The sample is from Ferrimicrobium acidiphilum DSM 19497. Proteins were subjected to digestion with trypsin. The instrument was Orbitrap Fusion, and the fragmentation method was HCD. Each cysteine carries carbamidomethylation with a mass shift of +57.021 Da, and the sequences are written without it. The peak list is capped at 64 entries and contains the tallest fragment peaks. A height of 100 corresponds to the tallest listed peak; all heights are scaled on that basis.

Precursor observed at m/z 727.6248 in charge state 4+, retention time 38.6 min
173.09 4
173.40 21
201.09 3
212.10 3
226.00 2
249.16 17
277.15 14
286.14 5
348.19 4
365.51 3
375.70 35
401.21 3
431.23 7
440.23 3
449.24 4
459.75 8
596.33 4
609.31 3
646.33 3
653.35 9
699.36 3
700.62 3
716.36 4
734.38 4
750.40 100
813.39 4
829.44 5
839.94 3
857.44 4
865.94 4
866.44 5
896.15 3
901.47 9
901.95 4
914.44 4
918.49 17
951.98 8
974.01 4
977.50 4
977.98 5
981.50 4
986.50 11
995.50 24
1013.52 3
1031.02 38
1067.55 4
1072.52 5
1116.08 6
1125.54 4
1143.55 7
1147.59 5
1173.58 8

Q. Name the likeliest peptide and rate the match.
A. IYATIDGIASTADAFHITQPAPGGVGAHR [99%]

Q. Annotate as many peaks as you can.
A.
440.23,y4
596.33,y6
653.35,y7
750.40,y8
375.70,y8++
459.75,y10++
1147.59,y12
865.94,y17++
901.47,y18++
951.98,y19++
1031.02,y21++
1116.08,y23++
1173.58,y24++
277.15,b2
348.19,b3
449.24,b4
734.38,b7
918.49,b9
995.50,b19++
431.23,b4-H2O
716.36,b7-H2O
829.44,b8-H2O
986.50,b19-H2O++
249.16,a2
173.09,internal-AT
212.10,internal-PGG
286.14,internal-IDG
401.21,internal-ATID
866.44,y17++ M+1

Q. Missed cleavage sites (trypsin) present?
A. No.

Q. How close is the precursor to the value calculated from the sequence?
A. The error is +0.9 ppm, given a calculated m/z of 727.6242.

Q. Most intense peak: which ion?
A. The peak at m/z 750.40 belongs to y8, i.e. the last 8 residues (PGGVGAHR), charge 1+.